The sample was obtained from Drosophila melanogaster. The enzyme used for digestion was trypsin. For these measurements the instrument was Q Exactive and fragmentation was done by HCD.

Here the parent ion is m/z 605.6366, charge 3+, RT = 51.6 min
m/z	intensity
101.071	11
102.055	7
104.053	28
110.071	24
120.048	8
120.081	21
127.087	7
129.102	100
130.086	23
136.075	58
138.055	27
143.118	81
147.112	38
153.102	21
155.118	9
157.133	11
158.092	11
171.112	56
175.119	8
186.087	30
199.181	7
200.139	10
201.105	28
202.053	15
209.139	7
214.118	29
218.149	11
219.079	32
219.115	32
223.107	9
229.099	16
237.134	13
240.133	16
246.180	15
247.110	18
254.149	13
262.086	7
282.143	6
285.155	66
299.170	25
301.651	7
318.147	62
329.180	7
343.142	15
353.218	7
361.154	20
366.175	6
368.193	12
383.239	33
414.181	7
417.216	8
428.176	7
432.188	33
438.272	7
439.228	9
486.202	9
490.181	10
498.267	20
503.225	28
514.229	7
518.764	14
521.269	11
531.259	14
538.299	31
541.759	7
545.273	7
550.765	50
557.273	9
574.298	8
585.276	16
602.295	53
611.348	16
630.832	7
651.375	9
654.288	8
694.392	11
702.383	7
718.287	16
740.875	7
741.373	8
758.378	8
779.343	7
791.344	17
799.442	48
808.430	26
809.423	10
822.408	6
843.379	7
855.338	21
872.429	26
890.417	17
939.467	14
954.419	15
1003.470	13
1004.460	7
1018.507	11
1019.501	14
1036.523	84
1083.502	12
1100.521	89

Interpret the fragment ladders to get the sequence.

The neutral mass of the precursor (m/z 605.6366, 3+) is 1813.888 Da.

From the C-terminus, the y series, with water plus one proton (19.018) as its origin:
y1 147.112: +128.094 = K
y2 246.180: +99.068 = V
y3 383.239: +137.059 = H
y4 498.267: +115.028 = D
y5 611.348: +113.081 = L/I
y6 758.378: +147.030 = M(+15.99)
y7 872.429: +114.051 = N
y8 1003.470: +131.041 = M
y9 1100.521: +97.051 = P
Whole peptide (MH+) minus the last y ion: 714.37 = a gap that this step does not resolve

b series (read from the N-terminus; start 1.007, a proton):
b2 171.112: +170.105 = maybe A + V, or G + L/I; order not shown
b3 318.147: +147.035 = M(+15.99)
b4 417.216: +99.069 = V
b5 531.259: +114.043 = N
b6 602.295: +71.036 = A

Across the two ladders, b 602.295 to the complement of y 1100.521: 113.09 = L/I

Sequence with mass gaps: (170.105 Da)M[Oxidation]VNALPMNM[Oxidation]LDHVK. Any L could be I.

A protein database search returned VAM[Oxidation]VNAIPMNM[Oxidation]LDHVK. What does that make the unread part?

Gap 170.105 -> VA (170.106)
The whole peptide comes to 1813.889 Da, against 1813.888 measured.

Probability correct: 99%
What each peak is:
  104.053 imm. M
  110.071 imm. H
  129.102 y1-H2O
  130.086 y1-NH3
  143.118 a2
  147.112 y1
  153.102 b2-H2O
  171.112 b2
  246.180 y2
  254.149 b3-CH4SO
  285.155 int. VNA
  299.170 int. NAI
  318.147 b3
  343.142 int. PMN
  353.218 b4-CH4SO
  361.154 int. M[Oxidation]VN
  366.175 int. LDH
  383.239 y3
  417.216 b4
  432.188 int. AM[Oxidation]VN
  490.181 int. PMNM[Oxidation]
  498.267 y4
  514.229 b5-NH3
  518.764 y9-CH4SO²⁺
  531.259 b5
  538.299 b6-CH4SO
  541.759 y9-H2O²⁺
  550.765 y9²⁺
  574.298 a6
  602.295 b6
  611.348 y5
  718.287 int. PMNM[Oxidation]LD
  758.378 y6
  808.430 y7-CH4SO
  872.429 y7
  939.467 y8-CH4SO
  1003.470 y8
  1036.523 y9-CH4SO
  1083.502 y9-NH3
  1100.521 y9